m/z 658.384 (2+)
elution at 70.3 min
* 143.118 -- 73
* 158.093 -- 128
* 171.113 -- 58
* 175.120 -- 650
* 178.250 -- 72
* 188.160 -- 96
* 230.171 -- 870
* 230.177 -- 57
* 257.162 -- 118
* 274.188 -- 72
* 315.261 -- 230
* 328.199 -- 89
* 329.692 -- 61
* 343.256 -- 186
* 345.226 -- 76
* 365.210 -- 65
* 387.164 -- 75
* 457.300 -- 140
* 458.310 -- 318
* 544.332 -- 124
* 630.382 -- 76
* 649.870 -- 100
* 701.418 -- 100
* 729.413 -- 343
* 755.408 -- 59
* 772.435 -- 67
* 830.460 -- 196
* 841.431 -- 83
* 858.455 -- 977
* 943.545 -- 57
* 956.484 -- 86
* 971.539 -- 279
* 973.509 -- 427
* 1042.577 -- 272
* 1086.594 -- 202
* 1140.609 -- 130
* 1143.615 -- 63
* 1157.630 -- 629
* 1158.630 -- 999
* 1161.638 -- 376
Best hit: [TMT6plex]-LNSNAEIAVR [very strong]
Elemental formula: C53[13C]4H99N16[15N]O18
Calculated monoisotopic mass: 1314.7459 Da
Cleavages seen: 8 of 9
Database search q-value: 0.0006
Protein's organism: Desulfitobacterium hafniense
Measured neutral mass: 1314.753 Da
What each peak is: 175.120 is y1; 274.188 is y2; 345.226 is y3; 458.310 is y4; 772.435 is y7; 973.509 is y9; 343.256 is b1; 457.300 is b2; 544.332 is b3; 729.413 is b5; 858.455 is b6; 971.539 is b7; 1042.577 is b8; 158.093 is y1-NH3; 257.162 is y2-NH3; 328.199 is y3-NH3; 755.408 is y7-NH3; 956.484 is y9-NH3; 841.431 is b6-NH3; 315.261 is a1; 701.418 is a5; 830.460 is a6; 943.545 is a7; 649.870 is prec-NH3 2+; 143.118 is int. AV-CO; 171.113 is int. AV; 387.164 is int. NSNA; 230.171 is cleaved tag

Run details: Sample from Desulfitobacterium hafniense DCB-2. Experimental condition: strain: DCB-2; material: cells; extract: OFF-Gel peptide fraction; fraction: 06. The protease here was trypsin. These are HCD spectra acquired on Orbitrap Fusion Lumos.